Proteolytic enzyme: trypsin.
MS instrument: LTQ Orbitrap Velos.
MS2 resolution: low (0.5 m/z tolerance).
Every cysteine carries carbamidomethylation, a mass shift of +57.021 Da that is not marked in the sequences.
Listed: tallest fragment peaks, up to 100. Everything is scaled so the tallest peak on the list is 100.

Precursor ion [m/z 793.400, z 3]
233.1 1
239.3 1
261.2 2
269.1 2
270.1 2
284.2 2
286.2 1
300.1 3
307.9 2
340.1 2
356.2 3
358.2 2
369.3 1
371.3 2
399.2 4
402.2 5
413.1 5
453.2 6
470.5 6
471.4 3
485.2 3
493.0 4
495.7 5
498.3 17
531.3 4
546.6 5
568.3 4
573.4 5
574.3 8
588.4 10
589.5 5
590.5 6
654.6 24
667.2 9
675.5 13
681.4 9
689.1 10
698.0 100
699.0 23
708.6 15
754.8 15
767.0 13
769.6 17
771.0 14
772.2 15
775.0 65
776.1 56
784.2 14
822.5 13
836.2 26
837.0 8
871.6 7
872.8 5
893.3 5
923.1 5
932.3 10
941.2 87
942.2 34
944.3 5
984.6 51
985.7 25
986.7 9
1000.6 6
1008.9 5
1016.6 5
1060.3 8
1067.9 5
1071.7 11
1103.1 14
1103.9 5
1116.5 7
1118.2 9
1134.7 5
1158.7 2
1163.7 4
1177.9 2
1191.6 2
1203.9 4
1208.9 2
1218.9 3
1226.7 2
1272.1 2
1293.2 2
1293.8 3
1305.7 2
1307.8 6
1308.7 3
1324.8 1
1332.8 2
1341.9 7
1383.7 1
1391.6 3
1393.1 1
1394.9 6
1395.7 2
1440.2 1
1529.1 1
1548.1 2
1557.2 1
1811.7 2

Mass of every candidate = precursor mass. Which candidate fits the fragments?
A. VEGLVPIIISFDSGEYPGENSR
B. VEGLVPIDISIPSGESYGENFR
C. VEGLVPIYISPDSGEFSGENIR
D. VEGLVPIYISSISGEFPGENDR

C fits best.

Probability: 0.99
Peaks accounted for: 399.2 b4 | 402.2 y3 | 498.3 b5 | 531.3 y4 | 588.4 y5 | 654.6 y12²⁺ | 675.5 y6 | 689.1 y13-H2O²⁺ | 698.0 y13²⁺ | 708.6 b7 | 754.8 y14²⁺ | 822.5 y7 | 836.2 y15²⁺ | 871.6 b8 | 872.8 b8 M+1 | 932.3 y17-H2O²⁺ | 941.2 y17²⁺ | 984.6 b9 | 985.7 b9 M+1 | 1071.7 b10